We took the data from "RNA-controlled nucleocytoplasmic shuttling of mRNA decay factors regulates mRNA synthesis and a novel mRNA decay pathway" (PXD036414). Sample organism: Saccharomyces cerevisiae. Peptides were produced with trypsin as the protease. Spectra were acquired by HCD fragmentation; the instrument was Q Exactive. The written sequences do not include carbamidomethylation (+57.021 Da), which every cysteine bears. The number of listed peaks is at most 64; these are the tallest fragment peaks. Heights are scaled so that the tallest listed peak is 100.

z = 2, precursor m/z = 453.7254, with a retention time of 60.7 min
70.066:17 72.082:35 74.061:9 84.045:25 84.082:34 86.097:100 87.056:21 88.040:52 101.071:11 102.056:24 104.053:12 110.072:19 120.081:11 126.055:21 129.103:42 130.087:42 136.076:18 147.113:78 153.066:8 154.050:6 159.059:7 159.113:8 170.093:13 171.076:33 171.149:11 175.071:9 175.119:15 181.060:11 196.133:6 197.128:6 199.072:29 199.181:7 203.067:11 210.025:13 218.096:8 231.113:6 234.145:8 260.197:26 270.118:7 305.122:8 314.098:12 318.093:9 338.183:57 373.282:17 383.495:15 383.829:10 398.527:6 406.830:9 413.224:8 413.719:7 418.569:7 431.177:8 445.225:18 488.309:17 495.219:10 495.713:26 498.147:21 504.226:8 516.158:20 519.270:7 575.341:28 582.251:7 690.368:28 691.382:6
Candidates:
#1 ESDSDLIK - confident
Modified residues: none; Share of listed intensity explained: 50%; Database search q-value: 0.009; From protein: Nucleolar pre-ribosomal-associated protein 1 (URB1, P34241); Position in protein: 1510-1517; Neutral mass: 905.436 Da; Order not fixed by the main ion series: E1-S2
Fragment matches: 86.097 Imm-L/I, 147.113 y_1, 88.040 Imm-D, 129.103 y_1-H2O, 130.087 y_1-NH3, 84.082 Imm-K-NH3, 199.072 b_2-H2O, 575.341 y_5, 690.368 y_6, 260.197 y_2, 84.045 Imm-E-H2O, 102.056 a_1, 516.158 b_5-H2O, 488.309 y_4, 373.282 y_3, 314.098 b_3-H2O, 318.093 internal DSD, 431.177 internal DSDL